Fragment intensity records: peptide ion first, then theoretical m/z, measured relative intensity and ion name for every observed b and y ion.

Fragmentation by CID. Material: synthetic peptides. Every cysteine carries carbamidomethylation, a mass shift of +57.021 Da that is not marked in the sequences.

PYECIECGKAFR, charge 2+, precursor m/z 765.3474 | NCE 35
#1 261.123;139 "b2"
#2 322.187;111 "y2"
#3 369.689;14 "y6 2+"
#4 390.166;264 "b3"
#5 393.224;305 "y3"
#6 434.211;14 "y7 2+"
#7 490.753;55 "y8 2+"
#8 521.319;125 "y4"
#9 550.197;291 "b4"
#10 569.239;28 "b9 2+"
#11 570.768;125 "y9 2+"
#12 578.341;347 "y5"
#13 604.757;42 "b10 2+"
#14 635.289;624 "y10 2+"
#15 663.281;194 "b5"
#16 678.292;55 "b11 2+"
#17 716.821;666 "y11 2+"
#18 738.372;763 "y6"
#19 792.323;194 "b6"
#20 867.414;999 "y7"
#21 952.354;83 "b7"
#22 980.498;416 "y8"
#23 1009.375;55 "b8"
#24 1137.470;222 "b9"
#25 1140.529;652 "y9"
#26 1208.507;97 "b10"
#27 1269.571;416 "y10"
#28 1355.576;111 "b11"
#29 1432.635;42 "y11"

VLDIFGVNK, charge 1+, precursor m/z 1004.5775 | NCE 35
#1 328.187;100 "b3"
#2 360.224;80 "y3"
#3 417.246;529 "y4"
#4 441.271;50 "b4"
#5 564.314;589 "y5"
#6 588.339;80 "b5"
#7 645.361;320 "b6"
#8 677.398;999 "y6"
#9 744.429;410 "b7"
#10 792.425;380 "y7"
#11 858.472;100 "b8"
#12 905.509;60 "y8"

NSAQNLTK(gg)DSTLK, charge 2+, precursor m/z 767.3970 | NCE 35
#1 260.197;70 "y2"
#2 273.119;90 "b3"
#3 361.245;80 "y3"
#4 401.178;70 "b4"
#5 403.224;20 "y6 2+"
#6 448.277;320 "y4"
#7 486.249;10 "b8 2+"
#8 510.290;20 "y8 2+"
#9 515.221;80 "b5"
#10 543.762;30 "b9 2+"
#11 563.304;490 "y5"
#12 567.312;50 "y9 2+"
#13 587.278;20 "b10 2+"
#14 628.305;230 "b6"
#15 631.341;320 "y10 2+"
#16 637.802;50 "b11 2+"
#17 666.859;799 "y11 2+"
#18 694.344;120 "b12 2+"
#19 710.376;899 "y12 2+"
#20 729.353;180 "b7"
#21 805.441;420 "y6"
#22 906.489;999 "y7"
#23 971.490;130 "b8"
#24 1019.573;350 "y8"
#25 1086.517;190 "b9"
#26 1133.616;639 "y9"
#27 1173.549;30 "b10"
#28 1261.675;190 "y10"
#29 1274.597;80 "b11"
#30 1332.712;40 "y11"
#31 1387.681;130 "b12"

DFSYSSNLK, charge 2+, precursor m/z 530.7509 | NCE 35
#1 260.197;21 "y2"
#2 263.103;343 "b2"
#3 350.135;156 "b3"
#4 374.240;31 "y3"
#5 399.703;31 "y7 2+"
#6 461.272;83 "y4"
#7 473.237;10 "y8 2+"
#8 513.198;166 "b4"
#9 548.304;323 "y5"
#10 600.230;42 "b5"
#11 687.262;10 "b6"
#12 711.367;323 "y6"
#13 798.399;999 "y7"
#14 914.389;31 "b8"

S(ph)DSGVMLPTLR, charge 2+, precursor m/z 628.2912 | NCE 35
#1 283.033;30 "b2"
#2 370.065;30 "b3"
#3 389.251;10 "y3"
#4 427.086;50 "b4"
#5 443.763;10 "y8 2+"
#6 486.303;999 "y4"
#7 487.279;210 "y9 2+"
#8 526.154;240 "b5"
#9 544.792;10 "y10 2+"
#10 599.388;599 "y5"
#11 657.195;60 "b6"
#12 730.428;789 "y6"
#13 770.279;220 "b7"
#14 829.496;70 "y7"
#15 886.518;70 "y8"
#16 973.550;20 "y9"
#17 1081.464;30 "b10"